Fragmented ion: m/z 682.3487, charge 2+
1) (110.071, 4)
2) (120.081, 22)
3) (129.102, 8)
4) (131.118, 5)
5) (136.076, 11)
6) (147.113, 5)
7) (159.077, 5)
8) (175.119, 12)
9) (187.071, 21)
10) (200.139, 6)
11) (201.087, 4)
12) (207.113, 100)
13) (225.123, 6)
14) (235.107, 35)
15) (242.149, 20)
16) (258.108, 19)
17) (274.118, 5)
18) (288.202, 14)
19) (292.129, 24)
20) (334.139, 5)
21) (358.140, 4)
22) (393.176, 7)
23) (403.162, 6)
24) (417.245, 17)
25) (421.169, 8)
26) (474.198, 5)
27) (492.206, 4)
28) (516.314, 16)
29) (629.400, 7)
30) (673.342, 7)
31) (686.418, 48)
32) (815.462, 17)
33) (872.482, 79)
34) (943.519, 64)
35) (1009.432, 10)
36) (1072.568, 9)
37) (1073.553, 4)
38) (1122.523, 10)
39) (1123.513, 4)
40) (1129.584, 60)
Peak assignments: 207.113: a2, 872.482: y8, 943.519: y9, 1129.584: y11, 686.418: y6, 235.107: b2, 292.129: b3, 120.081: immonium F, 187.071: int. GE, 258.108: int. GEA, 815.462: y7, 417.245: y3, 516.314: y4, 288.202: y2, 175.119: y1, 1072.568: y10, 421.169: b4, 393.176: a4, 629.400: y5, 673.342: precursor-18^2, 403.162: b4-18, 159.077: int. GE-28, 474.198: b5-18, 334.139: int. FGE, 274.118: b3-18, 201.087: int. EA, 492.206: b5
First choice: SFGEAGEGLVELR (prob. 99%)
Mods: none; Error: +3.6 ppm; Share of listed intensity explained: 87%; Bond coverage: 11 of 12

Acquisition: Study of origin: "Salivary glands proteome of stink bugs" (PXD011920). Sample conditions: material: salivary glands (mature females); extract: soluble protein, trypsin digest. The proteins underwent trypsin digestion. MS instrument: Q Exactive Plus.